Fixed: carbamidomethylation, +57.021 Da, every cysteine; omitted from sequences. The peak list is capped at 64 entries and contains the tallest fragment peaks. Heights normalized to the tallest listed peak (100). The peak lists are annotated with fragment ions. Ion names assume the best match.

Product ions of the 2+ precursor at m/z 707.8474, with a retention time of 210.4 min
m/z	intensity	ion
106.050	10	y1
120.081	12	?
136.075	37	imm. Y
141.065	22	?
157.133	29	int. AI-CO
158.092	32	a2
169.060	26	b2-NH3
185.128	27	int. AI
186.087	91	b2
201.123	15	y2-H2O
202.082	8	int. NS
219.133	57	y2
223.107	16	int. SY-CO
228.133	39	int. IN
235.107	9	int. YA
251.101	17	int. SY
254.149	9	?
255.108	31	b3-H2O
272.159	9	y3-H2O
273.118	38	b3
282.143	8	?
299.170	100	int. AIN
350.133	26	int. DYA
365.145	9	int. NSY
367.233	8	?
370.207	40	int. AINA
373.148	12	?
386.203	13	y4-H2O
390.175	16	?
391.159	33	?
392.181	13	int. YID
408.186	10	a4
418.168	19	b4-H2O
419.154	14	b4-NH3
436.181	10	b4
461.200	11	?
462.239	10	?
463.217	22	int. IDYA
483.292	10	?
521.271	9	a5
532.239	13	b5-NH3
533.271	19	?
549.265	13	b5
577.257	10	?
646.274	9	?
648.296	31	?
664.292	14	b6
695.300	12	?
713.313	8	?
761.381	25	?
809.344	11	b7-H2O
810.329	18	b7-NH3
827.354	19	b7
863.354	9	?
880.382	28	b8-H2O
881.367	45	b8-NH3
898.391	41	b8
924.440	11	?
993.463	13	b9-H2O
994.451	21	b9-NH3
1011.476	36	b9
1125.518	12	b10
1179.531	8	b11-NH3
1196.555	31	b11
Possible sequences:
- ANSYIDYAINALS (confidence 0.50)
- ANSYLDYAINALS (confidence 0.50)

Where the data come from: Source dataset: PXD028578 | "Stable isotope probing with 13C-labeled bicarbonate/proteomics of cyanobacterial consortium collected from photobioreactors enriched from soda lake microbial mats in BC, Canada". This sample is of Phormidium sp. OSCR origin. Conditions of this sample: material: cell pellet; treatment: 13C-bicarbonate (2% 13C); setting: stirred photobioreactor, 16:8 h light:dark. The digest was prepared with trypsin. The spectra come from Q Exactive, and fragmentation was by HCD.